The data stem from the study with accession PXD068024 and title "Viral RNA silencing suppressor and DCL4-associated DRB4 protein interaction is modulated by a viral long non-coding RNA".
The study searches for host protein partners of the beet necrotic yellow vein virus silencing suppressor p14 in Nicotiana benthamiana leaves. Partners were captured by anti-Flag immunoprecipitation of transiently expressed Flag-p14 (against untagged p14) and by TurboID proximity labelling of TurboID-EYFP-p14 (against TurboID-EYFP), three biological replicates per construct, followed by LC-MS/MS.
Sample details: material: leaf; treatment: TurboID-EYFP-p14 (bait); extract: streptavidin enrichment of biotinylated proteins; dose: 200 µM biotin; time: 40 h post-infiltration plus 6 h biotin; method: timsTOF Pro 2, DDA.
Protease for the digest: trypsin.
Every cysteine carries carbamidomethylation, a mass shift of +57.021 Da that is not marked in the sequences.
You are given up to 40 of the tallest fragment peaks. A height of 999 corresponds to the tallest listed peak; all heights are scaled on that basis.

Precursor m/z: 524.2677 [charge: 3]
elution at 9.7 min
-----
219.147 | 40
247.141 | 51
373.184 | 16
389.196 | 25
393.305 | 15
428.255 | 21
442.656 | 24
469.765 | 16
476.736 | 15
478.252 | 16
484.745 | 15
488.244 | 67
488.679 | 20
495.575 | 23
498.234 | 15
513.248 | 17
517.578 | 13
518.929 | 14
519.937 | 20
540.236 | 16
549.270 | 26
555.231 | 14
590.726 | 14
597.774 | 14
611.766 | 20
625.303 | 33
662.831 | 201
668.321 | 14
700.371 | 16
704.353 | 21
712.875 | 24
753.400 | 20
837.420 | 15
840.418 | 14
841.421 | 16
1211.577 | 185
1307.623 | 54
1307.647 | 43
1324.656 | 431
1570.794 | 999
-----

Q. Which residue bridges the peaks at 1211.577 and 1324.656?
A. Subtraction gives 113.079, which matches the residue mass of leucine or isoleucine (L/I) (113.084).

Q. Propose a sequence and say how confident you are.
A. FVLNEQSKHPESR
Conf.: 99%

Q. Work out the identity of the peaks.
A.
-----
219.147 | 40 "a2"
247.141 | 51 "b2"
373.184 | 16 "y3-H2O"
389.196 | 25 "none"
393.305 | 15 "none"
428.255 | 21 "none"
442.656 | 24 "none"
469.765 | 16 "none"
476.736 | 15 "none"
478.252 | 16 "none"
484.745 | 15 "y8^2"
488.244 | 67 "y4"
488.679 | 20 "none"
495.575 | 23 "none"
498.234 | 15 "none"
513.248 | 17 "none"
517.578 | 13 "none"
518.929 | 14 "none"
519.937 | 20 "none"
540.236 | 16 "none"
549.270 | 26 "y9^2"
555.231 | 14 "none"
590.726 | 14 "none"
597.774 | 14 "y10-NH3^2"
611.766 | 20 "none"
625.303 | 33 "y5"
662.831 | 201 "y11^2"
668.321 | 14 "none"
700.371 | 16 "none"
704.353 | 21 "none"
712.875 | 24 "none"
753.400 | 20 "y6"
837.420 | 15 "none"
840.418 | 14 "y7"
841.421 | 16 "none"
1211.577 | 185 "y10"
1307.623 | 54 "y11-NH3"
1307.647 | 43 "none"
1324.656 | 431 "y11"
1570.794 | 999 "parent"
-----

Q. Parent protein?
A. Fructose-1,6-bisphosphatase, cytosolic (LOC104222116, A0A1U7WBK6, Nicotiana sylvestris), residues 18 to 30 (not unique: other genes encoding it, 2).